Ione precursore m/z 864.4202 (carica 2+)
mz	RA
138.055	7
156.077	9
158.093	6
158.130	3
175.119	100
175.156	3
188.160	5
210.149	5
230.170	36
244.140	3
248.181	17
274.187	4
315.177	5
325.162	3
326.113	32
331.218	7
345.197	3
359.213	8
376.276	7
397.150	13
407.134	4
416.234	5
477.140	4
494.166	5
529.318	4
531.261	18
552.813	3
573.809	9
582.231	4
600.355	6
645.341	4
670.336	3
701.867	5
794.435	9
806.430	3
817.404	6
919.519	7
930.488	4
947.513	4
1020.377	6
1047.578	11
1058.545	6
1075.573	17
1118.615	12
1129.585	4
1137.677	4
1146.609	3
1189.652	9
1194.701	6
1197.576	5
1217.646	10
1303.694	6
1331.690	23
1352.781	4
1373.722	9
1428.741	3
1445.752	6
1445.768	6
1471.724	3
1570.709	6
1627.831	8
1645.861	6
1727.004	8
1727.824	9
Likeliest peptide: (+229.16)-EGDRFLQAANAC(+47.98)R
Estimated probability: 0.90
Runners-up: none
PTMs: a TMT 6/10/11-plex tag on the N-terminus and trioxidation on C12; Precursor mass error: -0.1 ppm
Assigned peaks:
158.09 → y1-NH3
175.12 → y1
230.17 → intact tag
326.11 → y2
331.22 → a1
359.21 → b1
397.15 → y3
416.23 → b2
494.17 → y4-NH3
531.26 → b3
573.81 → b8++
582.23 → y5
670.34 → b4-NH3
701.87 → b11++
817.40 → b5-NH3
919.52 → a6
930.49 → b6-NH3
947.51 → b6
1047.58 → a7
1058.55 → b7-NH3
1075.57 → b7
1118.62 → a8
1129.59 → b8-NH3
1146.61 → b8
1189.65 → a9
1197.58 → y10
1217.65 → b9
1303.69 → a10
1331.69 → b10
1727.82 → prec

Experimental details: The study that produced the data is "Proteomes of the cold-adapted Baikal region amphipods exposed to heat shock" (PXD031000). The digest was prepared with trypsin. The instrument was Q Exactive. Multiply charged fragments may be listed at their singly charged m/z, since the data were charge-deconvoluted.